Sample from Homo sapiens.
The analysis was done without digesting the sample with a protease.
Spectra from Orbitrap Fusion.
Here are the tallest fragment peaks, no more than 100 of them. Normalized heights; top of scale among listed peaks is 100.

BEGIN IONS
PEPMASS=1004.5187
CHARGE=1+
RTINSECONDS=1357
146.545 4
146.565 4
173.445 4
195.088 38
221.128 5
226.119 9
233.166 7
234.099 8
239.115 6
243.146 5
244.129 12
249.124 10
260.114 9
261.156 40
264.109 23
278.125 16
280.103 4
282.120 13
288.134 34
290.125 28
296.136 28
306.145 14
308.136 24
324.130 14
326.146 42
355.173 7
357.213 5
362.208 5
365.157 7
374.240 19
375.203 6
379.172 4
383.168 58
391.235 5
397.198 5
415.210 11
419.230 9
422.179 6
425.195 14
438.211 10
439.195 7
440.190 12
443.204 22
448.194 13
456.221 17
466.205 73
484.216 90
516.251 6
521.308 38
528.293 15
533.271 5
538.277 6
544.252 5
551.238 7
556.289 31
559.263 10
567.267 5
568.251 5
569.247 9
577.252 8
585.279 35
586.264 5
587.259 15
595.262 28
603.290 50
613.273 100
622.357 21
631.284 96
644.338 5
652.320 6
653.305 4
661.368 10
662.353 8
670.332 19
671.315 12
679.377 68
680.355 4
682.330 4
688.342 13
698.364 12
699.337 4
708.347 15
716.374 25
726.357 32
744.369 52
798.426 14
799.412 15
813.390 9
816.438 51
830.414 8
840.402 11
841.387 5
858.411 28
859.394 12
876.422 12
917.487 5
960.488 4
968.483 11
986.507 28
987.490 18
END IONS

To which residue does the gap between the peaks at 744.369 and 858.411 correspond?
The spacing comes out at 114.042. That corresponds to asparagine (N), residue mass 114.043.

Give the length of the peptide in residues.
Residue count: 9.

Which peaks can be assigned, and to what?
195.09,internal HG
221.13,internal TF-CO
239.12,internal TH
243.15,y2-H2O
249.12,internal TF
261.16,y2
278.13,internal THG-H2O
288.13,internal GTF-H2O
296.14,internal THG
306.15,internal GTF
326.15,b3
355.17,a4
362.21,internal TFL
365.16,b4-H2O
374.24,y3
375.20,internal FLN
383.17,b4
419.23,internal GTFL
443.20,internal HGTF
456.22,a5
466.21,b5-H2O
484.22,b5
521.31,y4
603.29,a6
613.27,b6-H2O
622.36,y5
631.28,b6
661.37,y6-H2O
662.35,y6-NH3
679.38,y6
716.37,a7
726.36,b7-H2O
744.37,b7
798.43,y7-H2O
799.41,y7-NH3
816.44,y7
830.41,a8
840.40,b8-H2O
841.39,b8-NH3
858.41,b8
917.49,y8
986.51,p-H2O
987.49,p-NH3

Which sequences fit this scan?
STHGTFLNK (confidence 0.99)

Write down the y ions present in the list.
y2, y3, y4, y5, y6, y7 and y8.

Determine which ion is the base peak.
The peak at m/z 613.273 is assigned to b6-H2O, which represents the first 6 residues (STHGTF), charge 1+ after loss of water.

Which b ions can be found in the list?
b3, b4, b5, b6, b7 and b8.